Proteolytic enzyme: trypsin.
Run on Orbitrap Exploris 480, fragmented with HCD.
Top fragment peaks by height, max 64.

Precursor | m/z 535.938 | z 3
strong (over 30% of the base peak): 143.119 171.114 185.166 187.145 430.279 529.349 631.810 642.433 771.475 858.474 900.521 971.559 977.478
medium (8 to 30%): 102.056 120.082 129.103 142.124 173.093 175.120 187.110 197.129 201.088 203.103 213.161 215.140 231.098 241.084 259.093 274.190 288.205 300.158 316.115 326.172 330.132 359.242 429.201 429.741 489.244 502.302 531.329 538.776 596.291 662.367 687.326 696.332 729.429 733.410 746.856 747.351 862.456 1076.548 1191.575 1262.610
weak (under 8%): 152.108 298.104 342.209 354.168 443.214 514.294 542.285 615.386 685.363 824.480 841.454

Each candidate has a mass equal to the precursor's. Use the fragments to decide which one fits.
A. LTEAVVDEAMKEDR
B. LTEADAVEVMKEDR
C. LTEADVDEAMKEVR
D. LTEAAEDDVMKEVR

Candidate C. Ion types: b and y; matched: 9 for A, 10 for B, 17 for C and 11 for D.

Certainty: 90%
Annotation:
- 102.056: immonium E
- 175.120: y1
- 187.145: a2
- 197.129: b2-H2O
- 215.140: b2
- 274.190: y2
- 298.104: internal EAD-H2O
- 316.115: internal EAD
- 326.172: b3-H2O
- 330.132: internal DVD
- 489.244: y8++
- 531.329: y4
- 538.776: y9++
- 596.291: y10++
- 631.810: y11++
- 662.367: y5
- 687.326: y12-H2O++
- 696.332: y12++
- 733.410: y6
- 746.856: y13++
- 747.351: y13++ isotope
- 862.456: y7
- 977.478: y8
- 1076.548: y9
- 1191.575: y10
- 1262.610: y11